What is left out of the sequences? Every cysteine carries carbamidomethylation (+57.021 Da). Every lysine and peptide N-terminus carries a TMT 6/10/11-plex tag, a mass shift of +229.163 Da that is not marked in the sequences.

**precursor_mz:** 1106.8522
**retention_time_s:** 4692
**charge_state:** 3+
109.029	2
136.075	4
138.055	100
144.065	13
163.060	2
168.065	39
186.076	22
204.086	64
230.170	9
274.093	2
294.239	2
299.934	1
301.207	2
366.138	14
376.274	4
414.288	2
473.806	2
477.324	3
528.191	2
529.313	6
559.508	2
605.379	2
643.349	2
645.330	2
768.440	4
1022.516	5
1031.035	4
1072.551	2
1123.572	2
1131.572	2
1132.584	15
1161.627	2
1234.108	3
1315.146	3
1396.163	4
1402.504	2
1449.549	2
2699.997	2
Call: ALDN[+1257.4494]SSLYAEYQTK
Confidence: 90%
Modified residues: an N-glycan of composition HexNAc3Hex4 on N4
Chemical formula: C134[13C]8H226N22[15N]2O65
Precursor mass error: +0.7 ppm
Observed mass: 3317.535 Da
Residues whose order the peaks leave open: S5-L7, Y8-E10
Annotation: 136.075 = immonium Y | 138.055 = oxonium HexNAc fragment | 144.065 = oxonium HexNAc fragment | 168.065 = oxonium HexNAc-2H2O | 186.076 = oxonium HexNAc-H2O | 204.086 = oxonium HexNAc | 230.170 = intact tag | 301.207 = b1 | 366.138 = oxonium HexHexNAc | 376.274 = y1 | 414.288 = b2 | 477.324 = y2 | 528.191 = oxonium Hex2HexNAc | 529.313 = b3 | 605.379 = y3 | 643.349 = b4 | 768.440 = y4 | 1031.035 = Y0^2+ | 1131.572 = y7 | 1132.584 = Y1^2+ | 1234.108 = Y2^2+ | 1315.146 = Y3^2+ | 1396.163 = Y4^2+

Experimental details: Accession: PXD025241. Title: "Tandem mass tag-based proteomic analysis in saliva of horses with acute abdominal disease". The sample is from Equus caballus. The digesting enzyme was trypsin. Acquisition instrument: Q Exactive Plus.